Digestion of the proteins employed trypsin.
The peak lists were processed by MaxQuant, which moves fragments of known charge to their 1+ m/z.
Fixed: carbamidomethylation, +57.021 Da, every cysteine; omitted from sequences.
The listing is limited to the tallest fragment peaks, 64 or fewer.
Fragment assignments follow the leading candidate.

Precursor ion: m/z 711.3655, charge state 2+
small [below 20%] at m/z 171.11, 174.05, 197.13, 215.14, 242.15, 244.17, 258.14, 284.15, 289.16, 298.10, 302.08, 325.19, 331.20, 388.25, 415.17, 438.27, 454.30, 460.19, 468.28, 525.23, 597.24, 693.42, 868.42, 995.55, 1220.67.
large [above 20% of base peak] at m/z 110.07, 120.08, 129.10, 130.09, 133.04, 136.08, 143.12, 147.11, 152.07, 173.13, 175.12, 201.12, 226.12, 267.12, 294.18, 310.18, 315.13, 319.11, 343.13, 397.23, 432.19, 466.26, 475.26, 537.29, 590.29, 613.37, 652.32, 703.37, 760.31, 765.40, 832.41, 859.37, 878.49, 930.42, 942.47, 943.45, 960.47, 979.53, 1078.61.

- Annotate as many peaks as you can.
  [(537.29, "y9-H2O²⁺"), (129.10, "y1-H2O"), (136.08, "Imm-Y"), (147.11, "y1"), (294.18, "y2"), (120.08, "Imm-F"), (110.07, "Imm-H"), (930.42, "b8"), (130.09, "y1-NH3"), (859.37, "b7"), (760.31, "b6"), (133.04, "Imm-C(cam)"), (143.12, "a2"), (597.24, "b5"), (171.11, "b2")]

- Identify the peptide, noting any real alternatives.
  AVCHEYVAVVFK
Certainty: 0.99